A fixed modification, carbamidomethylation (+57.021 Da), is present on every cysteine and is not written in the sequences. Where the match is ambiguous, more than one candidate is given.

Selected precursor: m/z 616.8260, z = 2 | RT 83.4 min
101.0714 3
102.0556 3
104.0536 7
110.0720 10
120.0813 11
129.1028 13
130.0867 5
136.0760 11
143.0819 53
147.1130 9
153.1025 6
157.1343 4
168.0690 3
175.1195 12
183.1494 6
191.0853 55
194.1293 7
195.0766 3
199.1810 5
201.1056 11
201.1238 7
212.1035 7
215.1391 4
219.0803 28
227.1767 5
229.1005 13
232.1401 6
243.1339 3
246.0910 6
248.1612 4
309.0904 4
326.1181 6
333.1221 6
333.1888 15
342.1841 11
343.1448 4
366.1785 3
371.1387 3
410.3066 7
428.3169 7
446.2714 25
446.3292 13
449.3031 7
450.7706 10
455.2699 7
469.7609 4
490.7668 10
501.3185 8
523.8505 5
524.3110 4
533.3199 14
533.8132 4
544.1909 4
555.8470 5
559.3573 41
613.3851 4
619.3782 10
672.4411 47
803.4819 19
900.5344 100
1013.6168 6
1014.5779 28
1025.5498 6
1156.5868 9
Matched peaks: 175.12 (y_1 +R) | 232.14 (y_2 +G) | 333.19 (y_3 +T) | 446.27 (y_4 +L) | 559.36 (y_5 +L) | 672.44 (y_6 +L) | 803.48 (y_7 +M) | 900.53 (y_8 +P) | 450.77 (y_8++) | 1014.58 (y_9 +N) | 219.08 (b_2 +SM) | 333.12 (b_3 +N) | 544.19 (b_5-NH3) | 191.09 (a_2) | 199.18 (int. LL-CO) | 201.11 (int. PM-CO) | 212.10 (int. NP) | 215.14 (int. LT) | 227.18 (int. LL) | 229.10 (int. PM) | 246.09 (int. MN) | 342.18 (int. PML) | 343.14 (int. MNP) | 455.27 (int. PMLL) | 104.05 (imm M)
Match: SMNPMLLLTGR (0.99)
Explained intensity: 61%; Residues whose order the peaks leave open: S1-M2

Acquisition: This sample is of Homo sapiens origin. Recorded for this sample: material: liver tissue; method: LC-MS/MS, Q Exactive HF. The fragments were produced by HCD.